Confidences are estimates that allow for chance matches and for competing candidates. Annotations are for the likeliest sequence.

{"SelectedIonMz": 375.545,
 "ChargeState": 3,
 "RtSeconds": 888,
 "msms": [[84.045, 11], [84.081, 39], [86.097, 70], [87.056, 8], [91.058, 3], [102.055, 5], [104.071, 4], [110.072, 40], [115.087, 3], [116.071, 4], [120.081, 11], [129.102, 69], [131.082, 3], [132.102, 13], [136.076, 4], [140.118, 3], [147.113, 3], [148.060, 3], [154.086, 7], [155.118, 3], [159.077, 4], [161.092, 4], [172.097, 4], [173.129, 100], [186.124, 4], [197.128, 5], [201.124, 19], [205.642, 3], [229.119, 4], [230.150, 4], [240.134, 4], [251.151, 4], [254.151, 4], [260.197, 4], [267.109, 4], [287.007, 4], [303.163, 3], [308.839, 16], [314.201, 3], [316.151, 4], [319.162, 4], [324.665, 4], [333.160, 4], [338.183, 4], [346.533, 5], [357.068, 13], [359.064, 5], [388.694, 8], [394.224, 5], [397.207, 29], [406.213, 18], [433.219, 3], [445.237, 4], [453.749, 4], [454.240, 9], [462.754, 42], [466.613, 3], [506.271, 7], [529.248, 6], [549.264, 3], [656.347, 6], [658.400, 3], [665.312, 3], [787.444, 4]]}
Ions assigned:
  132.102 y(1) +L
  260.197 y(2) +K
  658.400 y(5) +RNQ
  787.444 y(6) +E
  394.224 y(6)(2+)
  462.754 y(7)(2+) +H
  308.839 y(7)(3+)
  346.533 y(8)(3+) +L
  201.124 b(2) +SL
  338.183 b(3) +H
  433.219 b(7)(2+)
  453.749 y(7)-H2O(2+)
  454.240 y(7)-NH3(2+)
  303.163 b(5)-H2O(2+)
  173.129 a(2)
  251.151 int LH
  267.109 int HE
  84.045 imm E-H2O
  84.081 imm K-NH3
  86.097 imm L/I
  87.056 imm N
  102.055 imm E
  110.072 imm H
Top candidate: SLHERNQKL
Confidence in the match: very high
Monoisotopic mass: 1123.6098 Da
Share of listed intensity explained: 59%
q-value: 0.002
Organism: Homo sapiens

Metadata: Sample source (organism): Homo sapiens. Experimental condition: strain: HAP1; material: cultured cells; extract: HLA class I immunopeptides (W6/32 immunoprecipitation). No digest: the peptides were measured without adding a protease. Measured on Q Exactive HF (HCD).